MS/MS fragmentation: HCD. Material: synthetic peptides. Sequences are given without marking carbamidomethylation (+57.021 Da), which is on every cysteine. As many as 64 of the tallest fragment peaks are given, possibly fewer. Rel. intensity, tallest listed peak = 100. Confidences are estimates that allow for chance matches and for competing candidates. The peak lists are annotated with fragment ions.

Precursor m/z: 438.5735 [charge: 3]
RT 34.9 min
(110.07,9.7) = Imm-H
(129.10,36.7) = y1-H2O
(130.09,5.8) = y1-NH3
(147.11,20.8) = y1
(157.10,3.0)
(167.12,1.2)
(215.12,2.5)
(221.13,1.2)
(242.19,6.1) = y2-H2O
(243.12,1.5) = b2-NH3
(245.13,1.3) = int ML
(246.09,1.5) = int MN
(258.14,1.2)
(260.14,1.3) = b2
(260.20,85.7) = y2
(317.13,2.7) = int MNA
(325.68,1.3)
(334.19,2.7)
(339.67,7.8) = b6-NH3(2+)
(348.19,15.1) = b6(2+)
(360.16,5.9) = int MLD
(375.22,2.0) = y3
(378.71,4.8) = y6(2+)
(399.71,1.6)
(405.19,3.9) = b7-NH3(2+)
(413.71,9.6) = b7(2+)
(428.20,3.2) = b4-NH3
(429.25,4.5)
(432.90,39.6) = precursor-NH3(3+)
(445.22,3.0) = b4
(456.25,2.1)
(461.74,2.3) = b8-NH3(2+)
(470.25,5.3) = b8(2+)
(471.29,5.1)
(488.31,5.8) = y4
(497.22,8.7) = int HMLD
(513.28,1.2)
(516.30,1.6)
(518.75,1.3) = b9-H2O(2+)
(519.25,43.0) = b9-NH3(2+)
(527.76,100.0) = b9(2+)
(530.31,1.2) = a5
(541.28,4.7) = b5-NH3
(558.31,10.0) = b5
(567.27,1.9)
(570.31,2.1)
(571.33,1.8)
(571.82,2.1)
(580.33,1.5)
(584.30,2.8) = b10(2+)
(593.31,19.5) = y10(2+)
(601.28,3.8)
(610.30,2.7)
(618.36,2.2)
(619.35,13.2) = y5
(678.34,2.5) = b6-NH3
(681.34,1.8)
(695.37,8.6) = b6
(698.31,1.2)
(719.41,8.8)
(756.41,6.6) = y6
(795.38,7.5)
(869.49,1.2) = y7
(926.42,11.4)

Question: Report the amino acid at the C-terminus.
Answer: K, lysine.

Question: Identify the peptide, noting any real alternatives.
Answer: KMNALHMLDIK (near certain, 99%)

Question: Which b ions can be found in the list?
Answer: b2, b4, b5, b6, b7, b8, b9 and b10.

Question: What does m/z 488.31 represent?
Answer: The peak at m/z 488.31 belongs to y4, i.e. the last 4 residues (LDIK), charge 1+.

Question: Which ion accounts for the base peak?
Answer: At m/z 527.76 the ion is b9(2+), which denotes the first 9 residues (KMNALHMLD), charge 2+.